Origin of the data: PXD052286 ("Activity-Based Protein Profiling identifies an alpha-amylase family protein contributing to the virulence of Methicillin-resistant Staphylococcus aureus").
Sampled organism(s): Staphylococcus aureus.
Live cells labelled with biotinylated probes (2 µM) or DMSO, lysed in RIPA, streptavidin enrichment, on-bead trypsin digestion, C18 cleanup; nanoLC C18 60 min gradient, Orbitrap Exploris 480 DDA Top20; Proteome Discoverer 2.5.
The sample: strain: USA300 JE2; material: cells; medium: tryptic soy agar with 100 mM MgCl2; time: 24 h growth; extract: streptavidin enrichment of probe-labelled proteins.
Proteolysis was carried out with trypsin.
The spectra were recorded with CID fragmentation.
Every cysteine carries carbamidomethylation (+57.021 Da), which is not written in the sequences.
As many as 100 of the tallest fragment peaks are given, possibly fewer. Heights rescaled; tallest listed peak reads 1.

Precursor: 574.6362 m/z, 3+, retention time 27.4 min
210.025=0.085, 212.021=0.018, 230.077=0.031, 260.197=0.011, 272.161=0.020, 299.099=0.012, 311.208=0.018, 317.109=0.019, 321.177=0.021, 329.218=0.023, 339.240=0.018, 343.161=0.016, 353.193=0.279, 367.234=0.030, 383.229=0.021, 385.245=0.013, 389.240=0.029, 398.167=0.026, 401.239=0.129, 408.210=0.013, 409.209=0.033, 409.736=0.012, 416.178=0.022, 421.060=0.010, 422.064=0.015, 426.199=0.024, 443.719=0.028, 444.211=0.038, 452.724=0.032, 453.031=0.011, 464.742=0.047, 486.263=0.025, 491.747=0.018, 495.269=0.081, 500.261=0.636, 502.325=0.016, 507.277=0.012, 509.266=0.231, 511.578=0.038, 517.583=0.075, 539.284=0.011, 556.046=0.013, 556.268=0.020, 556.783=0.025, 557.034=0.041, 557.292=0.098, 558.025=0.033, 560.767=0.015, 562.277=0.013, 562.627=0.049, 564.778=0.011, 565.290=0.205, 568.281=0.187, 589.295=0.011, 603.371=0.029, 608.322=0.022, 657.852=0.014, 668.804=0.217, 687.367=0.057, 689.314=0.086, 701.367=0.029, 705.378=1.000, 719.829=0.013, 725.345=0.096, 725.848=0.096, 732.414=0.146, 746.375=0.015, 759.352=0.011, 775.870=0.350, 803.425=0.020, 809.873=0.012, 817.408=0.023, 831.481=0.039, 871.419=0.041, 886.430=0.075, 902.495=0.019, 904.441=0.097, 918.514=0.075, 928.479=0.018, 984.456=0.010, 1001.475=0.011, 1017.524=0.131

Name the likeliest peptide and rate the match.
KPDYELASIPTVSSSK
Estimated confidence: near certain, 98%

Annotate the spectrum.
internal LAS at 272.16; y3 at 321.18; y7++ at 353.19; internal LASI at 385.25; y4 at 408.21; b7++ at 409.21; y8++ at 409.74; b8-H2O++ at 443.72; b8-NH3++ at 444.21; b8++ at 452.72; b9-H2O++ at 500.26; y5 at 507.28; b9++ at 509.27; y6 at 608.32; b12++ at 657.85; y7-H2O at 687.37; internal PDYELA at 689.31; b13++ at 701.37; y7 at 705.38; b6 at 746.38; b7 at 817.41; b8-H2O at 886.43; b8 at 904.44; b9 at 1017.52

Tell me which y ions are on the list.
y3, y4, y5, y6, y7 and y8.

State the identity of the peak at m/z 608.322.
Assignment for m/z 608.322: y6, i.e. the last 6 residues (TVSSSK), charge 1+.

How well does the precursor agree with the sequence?
m/z (calc) = 574.6367; error = -0.9 ppm.

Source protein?
Pyruvate carboxylase (pycA, A0A0H3JRU9), residues 489 to 504.